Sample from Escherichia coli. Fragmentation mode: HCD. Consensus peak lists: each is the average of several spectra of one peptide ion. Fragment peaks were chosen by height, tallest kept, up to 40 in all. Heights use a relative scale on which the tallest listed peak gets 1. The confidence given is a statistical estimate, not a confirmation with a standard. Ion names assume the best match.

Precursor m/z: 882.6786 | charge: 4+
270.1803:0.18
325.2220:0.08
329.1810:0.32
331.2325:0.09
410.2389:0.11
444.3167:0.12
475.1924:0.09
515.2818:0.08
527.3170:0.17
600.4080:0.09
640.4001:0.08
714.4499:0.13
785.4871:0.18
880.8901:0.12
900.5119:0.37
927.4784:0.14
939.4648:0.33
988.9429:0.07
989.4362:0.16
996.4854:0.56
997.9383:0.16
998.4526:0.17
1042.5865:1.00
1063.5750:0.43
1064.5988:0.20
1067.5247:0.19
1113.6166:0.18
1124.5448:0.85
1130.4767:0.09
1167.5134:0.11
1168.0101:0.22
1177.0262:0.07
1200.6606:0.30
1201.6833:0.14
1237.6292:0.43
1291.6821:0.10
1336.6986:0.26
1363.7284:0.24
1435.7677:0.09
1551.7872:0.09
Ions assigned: 331.2325 = y3 +IAK, 444.3167 = y4 +L, 600.4080 = y6 +GV, 714.4499 = y7 +N, 785.4871 = y8 +A, 900.5119 = y9 +D, 1063.5750 = y10 +Y, 1291.6821 = y12 +DL, 880.8901 = b16++, 997.9383 = b18++ +YA, 475.1924 = b4-NH3, 1130.4767 = b10-NH3, 988.9429 = b18-H2O++, 989.4362 = b18-NH3++, 1167.5134 = b21-H2O++, 1168.0101 = b21-NH3++, 270.1803 = internal-GVL, 329.1810 = internal-AKE, 998.4526 = b18++ 13C
Likeliest peptide: QPHEPQSDEVAKENNGYALEDLYDANGVLIAK
Posterior probability: 90%
Could also be: none
Elemental formula: C153H235N41O55
Calculated monoisotopic mass: 3526.6852 Da
Matched intensity: 36%